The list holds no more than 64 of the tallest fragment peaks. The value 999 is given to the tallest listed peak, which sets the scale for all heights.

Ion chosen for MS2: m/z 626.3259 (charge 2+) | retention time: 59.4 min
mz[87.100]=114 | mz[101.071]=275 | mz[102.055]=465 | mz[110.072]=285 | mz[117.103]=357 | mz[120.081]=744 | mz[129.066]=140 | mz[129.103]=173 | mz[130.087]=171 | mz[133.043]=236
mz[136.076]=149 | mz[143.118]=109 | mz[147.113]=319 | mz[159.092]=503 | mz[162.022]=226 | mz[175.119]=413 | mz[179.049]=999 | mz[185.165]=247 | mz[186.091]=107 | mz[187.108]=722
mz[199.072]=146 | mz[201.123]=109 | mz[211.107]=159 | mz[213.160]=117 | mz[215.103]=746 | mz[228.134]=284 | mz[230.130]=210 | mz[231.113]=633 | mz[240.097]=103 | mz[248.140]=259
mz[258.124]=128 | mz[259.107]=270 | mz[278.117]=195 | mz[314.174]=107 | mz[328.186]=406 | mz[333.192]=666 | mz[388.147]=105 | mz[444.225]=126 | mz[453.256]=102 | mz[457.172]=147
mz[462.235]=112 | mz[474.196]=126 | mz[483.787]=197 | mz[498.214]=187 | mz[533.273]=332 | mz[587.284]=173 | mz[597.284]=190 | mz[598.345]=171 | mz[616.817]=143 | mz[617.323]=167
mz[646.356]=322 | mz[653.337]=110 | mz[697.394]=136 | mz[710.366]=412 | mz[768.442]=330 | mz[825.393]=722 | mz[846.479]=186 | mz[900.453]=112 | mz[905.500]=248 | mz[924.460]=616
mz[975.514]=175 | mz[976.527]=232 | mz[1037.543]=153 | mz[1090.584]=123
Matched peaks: y1 +R 175.12; y3 +C[Carbamidomethyl]Y 498.21; y4 +V 597.28; y5 +L 710.37; y6 +D 825.39; y7 +V 924.46; y8 +I 1037.54; b2 +DV 215.10; b3 +I 328.19; a2 187.11; parent-H2O(2+) 617.32; imm. C(cam) 133.04; imm. Y 136.08
Call: DVIVDLVC[Carbamidomethyl]YR (high, 99%)
Chemical formula: C55H90N14O17S
Monoisotopic mass: 1250.6329 Da
Precursor error: +3.5 ppm
Share of listed intensity explained: 29%
Cleavages seen: 7 of 9
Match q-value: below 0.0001
Precursor neutral mass: 1250.637 Da
Order taken from the database: D1-V2, C8-Y9

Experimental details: Cleaved with trypsin. Ions fragmented via HCD.